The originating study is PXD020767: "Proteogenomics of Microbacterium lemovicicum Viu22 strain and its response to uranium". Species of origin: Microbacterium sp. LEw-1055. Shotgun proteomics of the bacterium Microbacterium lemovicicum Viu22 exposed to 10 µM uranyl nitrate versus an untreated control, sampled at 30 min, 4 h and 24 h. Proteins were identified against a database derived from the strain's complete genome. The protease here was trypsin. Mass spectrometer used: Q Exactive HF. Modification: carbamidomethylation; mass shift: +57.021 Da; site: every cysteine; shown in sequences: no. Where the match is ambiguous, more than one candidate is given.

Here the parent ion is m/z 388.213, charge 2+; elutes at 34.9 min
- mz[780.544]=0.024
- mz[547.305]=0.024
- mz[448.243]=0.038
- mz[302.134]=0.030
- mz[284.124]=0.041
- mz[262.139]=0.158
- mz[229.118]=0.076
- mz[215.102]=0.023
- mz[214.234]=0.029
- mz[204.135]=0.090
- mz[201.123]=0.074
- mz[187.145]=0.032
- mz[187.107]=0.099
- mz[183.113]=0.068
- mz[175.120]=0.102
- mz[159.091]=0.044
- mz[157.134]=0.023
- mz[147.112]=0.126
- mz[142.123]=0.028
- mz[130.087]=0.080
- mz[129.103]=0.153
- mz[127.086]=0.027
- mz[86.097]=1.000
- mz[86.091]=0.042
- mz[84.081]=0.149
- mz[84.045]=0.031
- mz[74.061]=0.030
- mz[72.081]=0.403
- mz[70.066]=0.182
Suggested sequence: LDVSVDK (prob. 0.95)
Modifications: none | Formula: C33H58N8O13 | Calculated mass: 774.4123 Da | Backbone bonds with an ion: 4 of 6 | Neutral mass: 774.411 Da | Order not fixed by the main ion series: L1-D2, S4-V5
Marked peaks: immonium L/I 86.10; immonium V 72.08; y2 262.14; y1-H2O 129.10; immonium K-NH3 84.08; y1 147.11; int VS 187.11; y1-NH3 130.09; b2 229.12; a2 201.12; int DVS-H2O 284.12; y4 448.24; int DVS 302.13; y5 547.31; int DV 215.10